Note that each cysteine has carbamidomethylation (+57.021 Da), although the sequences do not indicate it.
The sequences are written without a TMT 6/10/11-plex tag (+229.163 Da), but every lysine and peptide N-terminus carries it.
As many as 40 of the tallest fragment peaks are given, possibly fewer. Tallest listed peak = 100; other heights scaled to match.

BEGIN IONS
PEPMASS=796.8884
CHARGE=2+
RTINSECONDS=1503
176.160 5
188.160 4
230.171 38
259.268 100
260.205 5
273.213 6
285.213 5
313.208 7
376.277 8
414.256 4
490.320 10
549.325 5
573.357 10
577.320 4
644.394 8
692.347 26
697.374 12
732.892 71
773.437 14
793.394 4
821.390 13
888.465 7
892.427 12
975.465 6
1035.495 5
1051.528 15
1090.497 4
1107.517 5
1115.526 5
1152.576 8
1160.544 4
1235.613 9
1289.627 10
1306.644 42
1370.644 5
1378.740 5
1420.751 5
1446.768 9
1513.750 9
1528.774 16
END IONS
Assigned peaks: {"y1": 376.28, "y2": 490.32, "y7": 1115.53, "y3-CH4SO": 573.36, "y4-CH4SO": 644.39, "y5-CH4SO": 773.44, "y6-CH4SO": 888.47, "y7-CH4SO": 1051.53, "y8-CH4SO": 1152.58, "b2-CH4SO": 414.26, "b3-CH4SO": 577.32, "b4-CH4SO": 692.35, "b5-CH4SO": 821.39, "b6-CH4SO": 892.43, "tag ion": 230.17}
Candidate: M(+15.99)TYDEAM(+15.99)NK
Confidence: 90%
Mods: oxidation on M1 and oxidation on M7
Chemical formula: C61[13C]8H111N13[15N]2O23S2
Error: -0.3 ppm
Intensity explained: 34%
Source protein: Aspartate--tRNA(Asp/Asn) ligase (aspS, O32038)
Position in protein: 277-285
Species: Bacillus subtilis
Precursor neutral mass: 1591.762 Da
Stretches of unproven order: M1-T2, Y3-M7

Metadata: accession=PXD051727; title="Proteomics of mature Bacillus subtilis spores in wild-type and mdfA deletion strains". The sample material stems from Bacillus subtilis PY79. Recorded for this sample: strain: PY79; material: mature spores; extract: high pH reversed-phase peptide fraction; fraction: 2. Digestion was done with trypsin. Source instrument: Orbitrap Fusion.